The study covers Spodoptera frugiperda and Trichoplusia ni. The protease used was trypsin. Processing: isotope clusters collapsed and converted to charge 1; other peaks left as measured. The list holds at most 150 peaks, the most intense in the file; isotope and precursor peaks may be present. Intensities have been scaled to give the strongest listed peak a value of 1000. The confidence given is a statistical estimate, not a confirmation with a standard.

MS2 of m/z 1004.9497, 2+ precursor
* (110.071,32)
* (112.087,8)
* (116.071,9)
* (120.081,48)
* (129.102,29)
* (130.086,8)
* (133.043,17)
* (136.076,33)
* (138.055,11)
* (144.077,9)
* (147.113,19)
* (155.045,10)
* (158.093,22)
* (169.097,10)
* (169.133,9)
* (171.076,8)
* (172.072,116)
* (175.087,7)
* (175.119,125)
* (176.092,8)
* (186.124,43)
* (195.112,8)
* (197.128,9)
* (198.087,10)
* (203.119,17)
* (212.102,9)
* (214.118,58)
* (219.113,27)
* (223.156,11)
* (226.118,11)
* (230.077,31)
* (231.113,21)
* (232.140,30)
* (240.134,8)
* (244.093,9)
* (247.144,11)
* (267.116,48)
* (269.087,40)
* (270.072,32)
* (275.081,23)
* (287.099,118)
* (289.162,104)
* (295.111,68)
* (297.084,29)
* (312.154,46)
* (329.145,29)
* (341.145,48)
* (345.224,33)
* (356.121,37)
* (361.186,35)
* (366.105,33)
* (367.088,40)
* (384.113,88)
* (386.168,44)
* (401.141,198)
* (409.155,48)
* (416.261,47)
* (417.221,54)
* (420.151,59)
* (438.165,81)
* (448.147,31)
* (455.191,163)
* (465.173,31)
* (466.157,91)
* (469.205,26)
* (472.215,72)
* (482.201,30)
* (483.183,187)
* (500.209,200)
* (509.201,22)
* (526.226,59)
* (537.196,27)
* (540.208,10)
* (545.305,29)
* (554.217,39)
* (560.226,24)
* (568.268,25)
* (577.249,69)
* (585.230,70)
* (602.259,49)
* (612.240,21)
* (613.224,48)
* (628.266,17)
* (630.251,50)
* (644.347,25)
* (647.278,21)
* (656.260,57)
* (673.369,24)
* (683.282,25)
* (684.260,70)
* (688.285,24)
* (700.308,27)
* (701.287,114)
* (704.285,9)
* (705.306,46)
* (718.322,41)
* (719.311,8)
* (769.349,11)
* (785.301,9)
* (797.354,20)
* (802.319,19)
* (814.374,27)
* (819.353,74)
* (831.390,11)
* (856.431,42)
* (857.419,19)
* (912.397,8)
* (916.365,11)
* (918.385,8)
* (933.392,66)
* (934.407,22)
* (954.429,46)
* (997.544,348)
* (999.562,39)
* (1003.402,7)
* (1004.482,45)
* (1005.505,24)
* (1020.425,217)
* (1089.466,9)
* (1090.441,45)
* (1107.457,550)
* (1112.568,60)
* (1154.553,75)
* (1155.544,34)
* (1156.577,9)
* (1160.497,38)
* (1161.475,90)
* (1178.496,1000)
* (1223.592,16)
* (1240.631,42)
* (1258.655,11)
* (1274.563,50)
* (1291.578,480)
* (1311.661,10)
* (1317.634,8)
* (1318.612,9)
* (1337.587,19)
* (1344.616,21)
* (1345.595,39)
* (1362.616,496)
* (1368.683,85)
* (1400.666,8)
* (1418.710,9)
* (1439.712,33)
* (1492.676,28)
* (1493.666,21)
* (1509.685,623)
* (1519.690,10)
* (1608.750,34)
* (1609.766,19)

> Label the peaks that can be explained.
y1	175.119
y2	232.140
y3	289.162
y4	417.221
y5	577.249
y6	705.306
y7	819.353
y8	933.392
y9	1020.425
y10	1107.457
y11	1178.496
y12	1291.578
y13	1362.616
y14	1509.685
y15	1608.750
b2	172.072
b3	287.099
b4	401.141
b5	500.209
b6	647.278
b7	718.322
y1-NH3	158.093
y5-NH3	560.226
y6-NH3	688.285
y7-NH3	802.319
y8-NH3	916.365
y10-NH3	1090.441
y11-NH3	1161.475
y12-NH3	1274.563
y13-H2O	1344.616
y13-NH3	1345.595
b2-NH3	155.045
b3-H2O	269.087
b3-NH3	270.072
b4-NH3	384.113
b5-H2O	482.201
b5-NH3	483.183
b6-NH3	630.251
b7-H2O	700.308
b7-NH3	701.287
b8-NH3	814.374
a2	144.077
a5	472.215
NV-CO internal	186.124
NV internal	214.118
FA internal	219.113
DN internal	230.077
VF internal	247.144
DNV internal	329.145
NVF internal	361.186
GDNV internal	386.168
Imm-R-NH3	112.087
Imm-F	120.081
Imm-C(cam)	133.043
y15 iso1	1609.766

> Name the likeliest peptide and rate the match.
NGDNVFAIASSNNQC[Carbamidomethyl]QGGR - 99%

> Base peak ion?
Peak m/z 1178.496 -> y11: the last 11 residues (ASSNNQCQGGR), charge 1+.